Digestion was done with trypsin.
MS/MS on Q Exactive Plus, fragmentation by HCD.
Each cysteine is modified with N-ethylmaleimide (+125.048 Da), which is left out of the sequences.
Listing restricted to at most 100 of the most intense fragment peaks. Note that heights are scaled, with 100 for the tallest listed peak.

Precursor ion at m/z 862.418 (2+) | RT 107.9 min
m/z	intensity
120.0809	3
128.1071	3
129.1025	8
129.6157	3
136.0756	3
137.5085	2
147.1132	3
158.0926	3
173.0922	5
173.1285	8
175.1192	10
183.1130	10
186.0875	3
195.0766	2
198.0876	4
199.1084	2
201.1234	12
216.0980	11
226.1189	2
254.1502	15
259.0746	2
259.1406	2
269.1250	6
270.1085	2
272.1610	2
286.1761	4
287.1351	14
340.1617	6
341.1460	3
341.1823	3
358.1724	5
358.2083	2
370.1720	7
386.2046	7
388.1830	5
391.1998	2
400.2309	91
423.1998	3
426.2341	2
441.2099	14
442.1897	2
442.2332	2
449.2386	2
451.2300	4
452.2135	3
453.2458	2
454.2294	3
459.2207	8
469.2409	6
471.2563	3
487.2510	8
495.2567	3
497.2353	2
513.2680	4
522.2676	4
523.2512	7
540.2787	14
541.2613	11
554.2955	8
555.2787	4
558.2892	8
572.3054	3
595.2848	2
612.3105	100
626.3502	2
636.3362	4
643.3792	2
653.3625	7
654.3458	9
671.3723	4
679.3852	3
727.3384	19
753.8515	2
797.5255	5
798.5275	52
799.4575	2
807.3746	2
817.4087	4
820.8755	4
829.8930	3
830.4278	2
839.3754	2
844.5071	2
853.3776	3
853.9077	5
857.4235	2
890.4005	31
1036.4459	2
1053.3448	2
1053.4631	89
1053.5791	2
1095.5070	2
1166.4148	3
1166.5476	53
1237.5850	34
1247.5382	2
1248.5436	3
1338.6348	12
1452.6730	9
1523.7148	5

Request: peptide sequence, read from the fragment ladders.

Converting the precursor at m/z 862.418 (2+) to neutral mass gives 1722.821 Da.

y series read C-terminus first; origin at water plus a proton (19.018):
y1 175.1192: +156.1014 = R
y3 400.2309: +225.1117 = a gap that fits P + Q (order open)
y5 612.3105: +212.0796 = a gap that fits D + P (order open)
y6 727.3384: +115.0279 = D
y7 890.4005: +163.0621 = Y
y8 1053.4631: +163.0626 = Y
y9 1166.5476: +113.0845 = L/I
y10 1237.5850: +71.0374 = A
y11 1338.6348: +101.0498 = T
y12 1452.6730: +114.0382 = N
y13 1523.7148: +71.0418 = A
Going from the last y ion to the whole peptide (MH+): 200.11 = a gap that fits L/I + S, or T + V (order open)

For the b series, read from the N-terminus and start from a proton (1.007):
b2 201.1234: +200.1161 = a gap that fits L/I + S, or T + V (order open)
b3 272.1610: +71.0376 = A
b4 386.2046: +114.0436 = N
b5 487.2510: +101.0464 = T
b6 558.2892: +71.0382 = A
b7 671.3723: +113.0831 = L/I

Together the steps give <gap 200.1161>ANTALYYD<gap 212.0796><gap 225.1117>R, with each open stretch written as its mass. Read L as L or I.

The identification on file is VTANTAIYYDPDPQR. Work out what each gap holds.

VT weighs 200.116, for the gap of 200.1161.
PD weighs 212.080, for the gap of 212.0796.
PQ weighs 225.111, for the gap of 225.1117.
Its calculated mass is 1722.821 Da, and the precursor gives 1722.821.

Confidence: high
Interpreted peaks: [(175.1192, "y1"), (400.2309, "y3"), (612.3105, "y5"), (727.3384, "y6"), (890.4005, "y7"), (1053.4631, "y8"), (1166.5476, "y9"), (1237.5850, "y10"), (1338.6348, "y11"), (1452.6730, "y12"), (1523.7148, "y13"), (201.1234, "b2"), (272.1610, "b3"), (386.2046, "b4"), (487.2510, "b5"), (558.2892, "b6"), (671.3723, "b7"), (158.0926, "y1-NH3"), (595.2848, "y5-NH3"), (1036.4459, "y8-NH3"), (753.8515, "y13-NH3 2+"), (183.1130, "b2-H2O"), (254.1502, "b3-H2O"), (469.2409, "b5-H2O"), (540.2787, "b6-H2O"), (541.2613, "b6-NH3"), (653.3625, "b7-H2O"), (654.3458, "b7-NH3"), (817.4087, "b8-NH3"), (1095.5070, "b10-NH3"), (173.1285, "a2"), (358.2083, "a4"), (643.3792, "a7"), (853.9077, "prec-NH3 2+"), (173.0922, "TA internal"), (186.0875, "AN internal"), (198.0876, "NT-H2O internal"), (216.0980, "NT internal"), (226.1189, "PQ internal"), (269.1250, "TAN-H2O internal"), (286.1761, "TAI internal"), (287.1351, "TAN internal"), (341.1460, "DPQ internal"), (358.1724, "ANTA internal"), (388.1830, "TANT internal"), (449.2386, "TAIY internal"), (136.0756, "imm(Y)")]